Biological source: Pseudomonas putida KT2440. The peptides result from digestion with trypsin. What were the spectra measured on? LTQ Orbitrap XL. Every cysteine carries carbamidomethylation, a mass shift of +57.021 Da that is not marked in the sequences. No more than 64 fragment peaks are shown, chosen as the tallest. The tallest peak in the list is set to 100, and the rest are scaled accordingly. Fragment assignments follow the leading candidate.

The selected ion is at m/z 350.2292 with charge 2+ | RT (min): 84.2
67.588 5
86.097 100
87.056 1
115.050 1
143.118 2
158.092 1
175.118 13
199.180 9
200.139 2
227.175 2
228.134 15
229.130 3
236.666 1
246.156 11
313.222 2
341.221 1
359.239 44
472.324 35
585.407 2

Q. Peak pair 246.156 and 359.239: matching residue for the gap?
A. The gap equals 113.083 and corresponds to leucine or isoleucine (L/I), which has a residue mass of 113.084.

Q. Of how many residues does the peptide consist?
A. 7 residues.

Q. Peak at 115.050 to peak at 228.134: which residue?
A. A gap of 113.084 fits leucine or isoleucine (L/I), residue mass 113.084.

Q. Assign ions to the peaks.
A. y1 +R at 175.118, y2 +A at 246.156, y3 +L at 359.239, y4 +I at 472.324, y4^2 at 236.666, y5 +L at 585.407, b2 +GG at 115.050, b3 +L at 228.134, b4 +I at 341.221, y1-NH3 at 158.092, y2-NH3 at 229.130, a2 at 87.056, a3 at 200.139, a4 at 313.222, internal LI-CO at 199.180, internal LI at 227.175, imm L/I at 86.097

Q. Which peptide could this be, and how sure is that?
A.
1. GGLILAR [0.98]